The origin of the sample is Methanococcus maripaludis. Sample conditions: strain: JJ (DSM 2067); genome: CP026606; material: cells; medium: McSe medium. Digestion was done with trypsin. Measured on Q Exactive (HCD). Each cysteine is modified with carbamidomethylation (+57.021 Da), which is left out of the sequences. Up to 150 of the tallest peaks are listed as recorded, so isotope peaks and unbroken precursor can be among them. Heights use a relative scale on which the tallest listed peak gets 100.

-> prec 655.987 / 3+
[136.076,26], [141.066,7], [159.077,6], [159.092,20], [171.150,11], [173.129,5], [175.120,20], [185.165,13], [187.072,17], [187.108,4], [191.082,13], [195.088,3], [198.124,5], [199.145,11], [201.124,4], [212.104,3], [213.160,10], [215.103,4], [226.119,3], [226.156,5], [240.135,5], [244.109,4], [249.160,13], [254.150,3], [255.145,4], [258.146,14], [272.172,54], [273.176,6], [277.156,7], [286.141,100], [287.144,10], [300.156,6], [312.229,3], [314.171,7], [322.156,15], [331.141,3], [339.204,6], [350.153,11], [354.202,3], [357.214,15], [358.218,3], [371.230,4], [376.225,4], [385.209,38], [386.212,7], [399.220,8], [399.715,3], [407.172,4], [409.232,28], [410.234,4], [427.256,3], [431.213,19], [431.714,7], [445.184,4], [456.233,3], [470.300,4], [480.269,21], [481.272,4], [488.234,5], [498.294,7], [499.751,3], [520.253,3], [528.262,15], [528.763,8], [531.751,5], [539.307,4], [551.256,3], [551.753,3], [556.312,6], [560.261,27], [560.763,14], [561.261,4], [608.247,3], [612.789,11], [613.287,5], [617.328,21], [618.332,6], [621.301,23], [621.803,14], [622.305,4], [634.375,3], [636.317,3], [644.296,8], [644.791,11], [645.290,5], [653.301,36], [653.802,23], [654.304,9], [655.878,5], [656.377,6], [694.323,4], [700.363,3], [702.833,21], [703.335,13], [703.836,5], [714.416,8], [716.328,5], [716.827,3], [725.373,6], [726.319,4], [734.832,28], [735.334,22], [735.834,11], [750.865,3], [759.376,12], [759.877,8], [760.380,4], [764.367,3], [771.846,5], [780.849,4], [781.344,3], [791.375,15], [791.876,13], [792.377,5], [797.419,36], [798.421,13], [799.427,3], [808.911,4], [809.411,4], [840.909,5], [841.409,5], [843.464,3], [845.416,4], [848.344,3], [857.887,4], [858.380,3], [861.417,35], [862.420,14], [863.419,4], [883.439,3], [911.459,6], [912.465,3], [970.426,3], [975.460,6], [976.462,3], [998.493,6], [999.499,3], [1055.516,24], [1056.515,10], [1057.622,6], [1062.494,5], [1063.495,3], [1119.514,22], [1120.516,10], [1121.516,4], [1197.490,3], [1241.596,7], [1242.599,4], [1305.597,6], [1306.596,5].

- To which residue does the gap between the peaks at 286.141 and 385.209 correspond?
  Here the gap is 99.068, a match for valine (V) with its residue mass of 99.068.

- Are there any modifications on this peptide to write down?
  Yes, oxidation on M12.

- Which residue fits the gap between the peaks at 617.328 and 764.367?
  The step is 147.039; methionine (M) with oxidation has residue mass 147.035 and matches it.

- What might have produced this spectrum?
  ADVVIYWGSNPM[Oxidation]HAHPR [almost certain, 99%]

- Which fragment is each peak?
  b(3) at 286.141, y(2) at 272.172, b(4) at 385.209, y(7)-CH4SO at 797.419, y(11)(2+) at 653.301, y(7) at 861.417, y(3) at 409.232, y(12)(2+) at 734.832, y(10)(2+) at 560.261, Imm-Y at 136.076, y(10)-CH4SO at 1055.516, y(11)-CH4SO(2+) at 621.301, y(11)(2+) M+1 at 653.802, y(10) at 1119.514, y(12)(2+) M+1 at 735.334, y(5) at 617.328, y(12)-CH4SO(2+) at 702.833, y(4) at 480.269, y(1) at 175.120, Imm-W at 159.092, y(7)(2+) at 431.213, b(2) at 187.072, a(4) at 357.214, YW-CO internal at 322.156, y(13)(2+) at 791.375, y(10)-CH4SO(2+) at 528.262, y(11)-CH4SO(2+) M+1 at 621.803, y(7) M+1 at 862.420, y(10)(2+) M+1 at 560.763, a(3) at 258.146, y(7)-CH4SO M+1 at 798.421, y(12)-CH4SO(2+) M+1 at 703.335, IY-CO internal at 249.160, y(13)(2+) M+1 at 791.876, VI-CO internal at 185.165, y(13)-CH4SO(2+) at 759.376, VV internal at 199.145, YW internal at 350.153, VV-CO internal at 171.150, y(12)(2+) M+2 at 735.834, y(11)-NH3(2+) at 644.791, y(10) M+1 at 1120.516, VI internal at 213.160, y(10)-CH4SO M+1 at 1056.515, b(3) M+1 at 287.144, y(11)(2+) M+2 at 654.304, y(10)-CH4SO(2+) M+1 at 528.763, y(13)-CH4SO(2+) M+1 at 759.877, y(11)-H2O(2+) at 644.296, b(5) at 498.294, y(11)-CH4SO at 1241.596, DVV internal at 314.171, y(7)(2+) M+1 at 431.714, b(4) M+1 at 386.212, IY internal at 277.156, y(11) at 1305.597, y(8)-CH4SO at 911.459, y(9)-CH4SO at 998.493, a(2) at 159.077, y(8) at 975.460, y(2) M+1 at 273.176, y(5) M+1 at 618.332, y(13)(2+) M+2 at 792.377, y(8)(2+) at 488.234, y(14)(2+) M+1 at 841.409, y(11)-NH3(2+) M+1 at 645.290, y(9) at 1062.494, y(12)-CH4SO(2+) M+2 at 703.836, y(14)(2+) at 840.909, y(9)(2+) at 531.751, y(11) M+1 at 1306.596, DV internal at 215.103, y(3) M+1 at 410.234, VIY internal at 376.225, y(14)-CH4SO(2+) at 808.911, y(4) M+1 at 481.272, y(10)(2+) M+2 at 561.261, WGSN internal at 445.184, a(5) at 470.300, WG internal at 244.109, y(2)-NH3 at 255.145, y(14)-CH4SO(2+) M+1 at 809.411, DV-CO internal at 187.108, y(11)-CH4SO(2+) M+2 at 622.305, y(10) M+2 at 1121.516, y(11)-CH4SO M+1 at 1242.599, y(12)-NH3(2+) at 726.319, y(7) M+2 at 863.419, YWG internal at 407.172, y(13)-CH4SO(2+) M+2 at 760.380, y(6)-CH4SO at 700.363, y(6) at 764.367, y(9)-CH4SO(2+) at 499.751, WGS internal at 331.141, y(8)-CH4SO(2+) at 456.233, y(10)-NH3(2+) at 551.753, y(8)-CH4SO M+1 at 912.465, VVI internal at 312.229, y(9) M+1 at 1063.495, NP internal at 212.104, IYWG internal at 520.253, a(4) M+1 at 358.218, y(9)-CH4SO M+1 at 999.499, y(7)-CH4SO M+2 at 799.427, DVVI internal at 427.256, y(8) M+1 at 976.462, y(10)-H2O(2+) at 551.256

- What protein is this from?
  Formylmethanofuran dehydrogenase subunit B (HNP93_000920, A0A7J9P9Z2), residues 145 to 161; it is shared, with other genes numbering 9.

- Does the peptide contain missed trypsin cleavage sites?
  Missed cleavages: none.

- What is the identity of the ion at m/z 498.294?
  The peak at m/z 498.294 belongs to b(5), i.e. the first 5 residues (ADVVI), charge 1+.